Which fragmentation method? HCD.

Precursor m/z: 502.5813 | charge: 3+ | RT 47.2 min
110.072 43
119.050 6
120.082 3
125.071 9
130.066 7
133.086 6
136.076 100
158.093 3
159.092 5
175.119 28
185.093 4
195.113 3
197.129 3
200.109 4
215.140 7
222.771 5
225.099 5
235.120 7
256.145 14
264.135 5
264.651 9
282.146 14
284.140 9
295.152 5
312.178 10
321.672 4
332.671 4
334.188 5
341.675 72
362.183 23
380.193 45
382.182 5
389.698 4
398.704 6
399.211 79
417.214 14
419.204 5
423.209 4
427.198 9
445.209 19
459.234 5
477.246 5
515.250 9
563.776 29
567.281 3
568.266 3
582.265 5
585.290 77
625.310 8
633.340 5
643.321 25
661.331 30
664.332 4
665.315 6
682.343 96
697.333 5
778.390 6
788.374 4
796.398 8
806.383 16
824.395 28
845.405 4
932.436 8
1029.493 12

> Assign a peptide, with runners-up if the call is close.
ELHPPSYPWSHR, 0.99

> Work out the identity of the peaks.
110.072 is H immonium; 136.076 is Y immonium; 158.093 is y1-NH3; 159.092 is W immonium; 175.119 is y1; 185.093 is PS internal; 195.113 is PP internal; 200.109 is y3 2+; 215.140 is a2; 225.099 is SH internal; 235.120 is HP internal; 256.145 is PW-CO internal; 264.135 is PPS-H2O internal; 282.146 is PPS internal; 284.140 is PW internal; 295.152 is y2-NH3; 312.178 is y2; 332.671 is y5-H2O 2+; 341.675 is y5 2+; 362.183 is b3-H2O; 380.193 is b3; 382.182 is y3-NH3; 399.211 is y3; 419.204 is HPPS internal; 423.209 is y6 2+; 445.209 is PPSY internal; 459.234 is b4-H2O; 477.246 is b4; 515.250 is y8 2+; 563.776 is y9 2+; 567.281 is y4-H2O; 568.266 is y4-NH3; 585.290 is y4; 633.340 is a6; 643.321 is b6-H2O; 661.331 is b6; 664.332 is y5-H2O; 665.315 is y5-NH3; 682.343 is y5; 796.398 is a7; 806.383 is b7-H2O; 824.395 is b7; 845.405 is y6; 932.436 is y7; 1029.493 is y8

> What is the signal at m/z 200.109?
m/z 200.109 represents y3 2+, namely the last 3 residues (SHR), charge 2+.

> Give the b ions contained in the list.
b3, b4, b6 and b7.

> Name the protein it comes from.
Cytochrome c1, heme protein, mitochondrial (CYC1, P08574), residues 88 to 99.

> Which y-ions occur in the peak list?
y1, y2, y3, y4, y5, y6, y7, y8 and y9.